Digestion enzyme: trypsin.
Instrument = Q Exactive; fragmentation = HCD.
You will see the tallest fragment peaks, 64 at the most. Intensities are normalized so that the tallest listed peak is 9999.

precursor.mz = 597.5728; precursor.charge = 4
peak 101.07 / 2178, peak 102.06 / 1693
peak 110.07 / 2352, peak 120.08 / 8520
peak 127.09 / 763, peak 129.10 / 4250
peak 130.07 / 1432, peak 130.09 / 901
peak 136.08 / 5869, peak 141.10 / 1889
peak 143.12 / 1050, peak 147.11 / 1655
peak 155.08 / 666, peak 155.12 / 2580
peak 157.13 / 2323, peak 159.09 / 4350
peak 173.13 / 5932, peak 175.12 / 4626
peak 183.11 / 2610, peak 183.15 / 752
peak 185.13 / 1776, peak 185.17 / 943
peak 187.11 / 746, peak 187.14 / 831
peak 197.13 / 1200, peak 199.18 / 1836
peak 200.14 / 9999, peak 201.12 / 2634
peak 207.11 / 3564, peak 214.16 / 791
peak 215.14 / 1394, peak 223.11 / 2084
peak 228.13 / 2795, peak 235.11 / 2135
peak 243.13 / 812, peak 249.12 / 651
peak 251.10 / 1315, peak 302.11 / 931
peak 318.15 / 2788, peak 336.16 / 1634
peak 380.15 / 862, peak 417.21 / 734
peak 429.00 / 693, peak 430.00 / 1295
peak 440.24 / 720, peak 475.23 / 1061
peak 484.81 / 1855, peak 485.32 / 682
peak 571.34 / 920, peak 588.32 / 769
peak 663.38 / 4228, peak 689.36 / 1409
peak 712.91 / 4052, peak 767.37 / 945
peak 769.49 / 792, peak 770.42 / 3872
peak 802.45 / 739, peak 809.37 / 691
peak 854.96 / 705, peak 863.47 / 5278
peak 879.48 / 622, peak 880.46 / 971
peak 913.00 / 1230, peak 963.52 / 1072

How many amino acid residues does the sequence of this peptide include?
It has 20 residues.

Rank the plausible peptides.
NISFTVWDVGGQDKIRPLWR
P(correct): 0.99

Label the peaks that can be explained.
175.12 y1, 571.34 y4, 484.81 y7^2+, 663.38 y11^2+, 712.91 y12^2+, 770.42 y13^2+, 863.47 y14^2+, 913.00 y15^2+, 963.52 y16^2+, 228.13 b2, 200.14 a2, 173.13 int(IS-CO), 183.11 int(IS-H2O), 201.12 int(IS), 207.11 int(SF-CO), 235.11 int(SF), 249.12 int(FT), 302.11 int(WD), 318.15 int(SFT-H2O), 336.16 int(SFT), 101.07 Imm-Q, 120.08 Imm-F, 159.09 Imm-W

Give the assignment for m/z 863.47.
The annotation at m/z 863.47 is y14^2+, which stands for the last 14 residues (WDVGGQDKIRPLWR), charge 2+.